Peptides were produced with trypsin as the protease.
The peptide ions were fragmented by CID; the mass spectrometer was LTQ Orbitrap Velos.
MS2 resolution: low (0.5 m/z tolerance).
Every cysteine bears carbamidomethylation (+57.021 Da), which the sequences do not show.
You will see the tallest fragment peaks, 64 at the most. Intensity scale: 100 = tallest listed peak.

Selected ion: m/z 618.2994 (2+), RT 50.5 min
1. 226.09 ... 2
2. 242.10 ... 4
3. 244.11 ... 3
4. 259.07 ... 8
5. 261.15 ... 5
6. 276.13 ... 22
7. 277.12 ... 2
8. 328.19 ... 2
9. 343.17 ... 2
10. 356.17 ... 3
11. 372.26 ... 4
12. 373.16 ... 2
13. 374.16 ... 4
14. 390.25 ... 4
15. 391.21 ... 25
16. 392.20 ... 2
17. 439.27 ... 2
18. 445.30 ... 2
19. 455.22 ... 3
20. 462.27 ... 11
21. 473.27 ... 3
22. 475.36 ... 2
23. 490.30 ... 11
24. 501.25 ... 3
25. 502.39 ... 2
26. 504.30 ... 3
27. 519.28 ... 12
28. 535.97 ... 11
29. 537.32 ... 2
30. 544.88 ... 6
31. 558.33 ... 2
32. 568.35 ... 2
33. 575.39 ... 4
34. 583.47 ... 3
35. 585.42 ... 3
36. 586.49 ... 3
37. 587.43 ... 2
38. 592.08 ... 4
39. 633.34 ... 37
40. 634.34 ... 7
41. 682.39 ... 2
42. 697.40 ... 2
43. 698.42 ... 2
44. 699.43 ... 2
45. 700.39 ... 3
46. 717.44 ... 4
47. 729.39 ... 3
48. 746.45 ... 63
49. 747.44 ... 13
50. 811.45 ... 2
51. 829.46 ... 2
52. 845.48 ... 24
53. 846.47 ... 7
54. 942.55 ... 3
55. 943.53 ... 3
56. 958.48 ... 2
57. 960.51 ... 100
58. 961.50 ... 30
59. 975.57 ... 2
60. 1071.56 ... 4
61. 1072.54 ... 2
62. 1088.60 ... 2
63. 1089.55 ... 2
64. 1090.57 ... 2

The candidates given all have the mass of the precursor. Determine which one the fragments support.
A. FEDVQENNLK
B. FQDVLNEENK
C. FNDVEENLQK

Option B, FQDVLNEENK.

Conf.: 99%
Annotation: [(244.11, "y2-NH3"), (259.07, "b2-NH3"), (261.15, "y2"), (276.13, "b2"), (372.26, "y3-H2O"), (374.16, "b3-NH3"), (390.25, "y3"), (391.21, "b3"), (392.20, "b3 isotope"), (462.27, "a4"), (473.27, "b4-NH3"), (490.30, "b4"), (501.25, "y4-H2O"), (519.28, "y4"), (535.97, "y9-H2O^2"), (544.88, "y9^2"), (575.39, "a5"), (585.42, "b5-H2O"), (633.34, "y5"), (634.34, "y5 isotope"), (699.43, "b6-H2O"), (700.39, "b6-NH3"), (717.44, "b6"), (729.39, "y6-NH3"), (746.45, "y6"), (747.44, "y6 isotope"), (829.46, "b7-NH3"), (845.48, "y7"), (846.47, "b7"), (942.55, "y8-H2O"), (943.53, "y8-NH3"), (958.48, "b8-NH3"), (960.51, "y8"), (961.50, "y8 isotope"), (975.57, "b8"), (1088.60, "y9"), (1089.55, "b9")]